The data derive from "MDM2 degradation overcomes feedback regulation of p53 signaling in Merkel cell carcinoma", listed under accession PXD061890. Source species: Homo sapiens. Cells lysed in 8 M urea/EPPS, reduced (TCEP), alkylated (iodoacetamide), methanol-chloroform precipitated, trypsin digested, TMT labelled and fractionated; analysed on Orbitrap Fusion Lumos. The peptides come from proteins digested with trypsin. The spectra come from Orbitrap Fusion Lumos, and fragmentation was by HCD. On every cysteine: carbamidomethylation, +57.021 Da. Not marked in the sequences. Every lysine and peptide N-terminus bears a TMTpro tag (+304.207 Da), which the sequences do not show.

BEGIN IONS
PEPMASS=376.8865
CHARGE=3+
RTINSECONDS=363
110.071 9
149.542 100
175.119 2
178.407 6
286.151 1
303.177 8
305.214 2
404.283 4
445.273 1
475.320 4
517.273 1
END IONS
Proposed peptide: VAHVDQR
Estimated confidence: firm
Cleavages seen: 5 of 6; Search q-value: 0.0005; Protein: KICSTOR complex protein kaptin (KPTN, Q9Y664); Protein positions: 228-234; Species: Homo sapiens; Observed mass: 1127.638 Da; Stretches of unproven order: V4-D5
What each peak is: 110.071 = imm H, 175.119 = y1, 286.151 = y2-NH3, 303.177 = y2, 305.214 = whole tag, 404.283 = b1, 475.320 = b2, 517.273 = y4